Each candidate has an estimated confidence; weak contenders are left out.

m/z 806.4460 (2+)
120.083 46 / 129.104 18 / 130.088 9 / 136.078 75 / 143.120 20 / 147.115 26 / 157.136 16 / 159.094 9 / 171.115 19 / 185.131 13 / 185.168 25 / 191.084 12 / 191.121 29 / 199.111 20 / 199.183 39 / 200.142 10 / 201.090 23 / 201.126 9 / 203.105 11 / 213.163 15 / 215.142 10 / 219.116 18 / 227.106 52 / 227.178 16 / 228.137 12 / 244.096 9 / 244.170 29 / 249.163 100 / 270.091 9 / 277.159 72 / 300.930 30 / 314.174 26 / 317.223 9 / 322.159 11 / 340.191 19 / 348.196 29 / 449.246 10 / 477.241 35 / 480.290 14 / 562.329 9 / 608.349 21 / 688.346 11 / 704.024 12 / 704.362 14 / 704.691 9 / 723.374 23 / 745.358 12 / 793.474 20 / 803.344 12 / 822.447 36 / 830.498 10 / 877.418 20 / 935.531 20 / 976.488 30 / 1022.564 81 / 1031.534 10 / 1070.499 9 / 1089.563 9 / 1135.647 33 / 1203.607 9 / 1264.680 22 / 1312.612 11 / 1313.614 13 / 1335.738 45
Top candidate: YLAEISLVDQSFVK
Certainty: near certain
Modified residues: none | Molecular formula: C75H118N16O23 | Precursor error: +13.6 ppm | Matched intensity: 57% | Protein: Elongation factor Ts (tsf, A0AAW8RBL8) | Observed mass: 1610.877 Da | Residues whose order the peaks leave open: Y1-L2, S11-V13
Assigned peaks: 120.083 F immonium | 129.104 y1-H2O | 130.088 y1-NH3 | 136.078 Y immonium | 147.115 y1 | 157.136 int. LA-CO | 185.131 int. LA | 185.168 int. LV-CO | 201.090 int. AE | 201.126 int. IS | 213.163 int. LV | 244.096 int. DQ | 249.163 a2 | 277.159 b2 | 314.174 int. LAE | 348.196 b3 | 449.246 a4 | 477.241 b4 | 480.290 y4 | 608.349 y5 | 723.374 y6 | 822.447 y7 | 935.531 y8 | 1022.564 y9 | 1135.647 y10 | 1335.738 y12

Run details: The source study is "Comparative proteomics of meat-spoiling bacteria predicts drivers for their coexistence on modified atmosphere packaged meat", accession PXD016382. Conditions of this sample: material: bacterial cells; medium: meat simulation medium; time: exponential growth phase. Cleaved with trypsin. MS instrument: Q Exactive HF-X | fragmentation: HCD.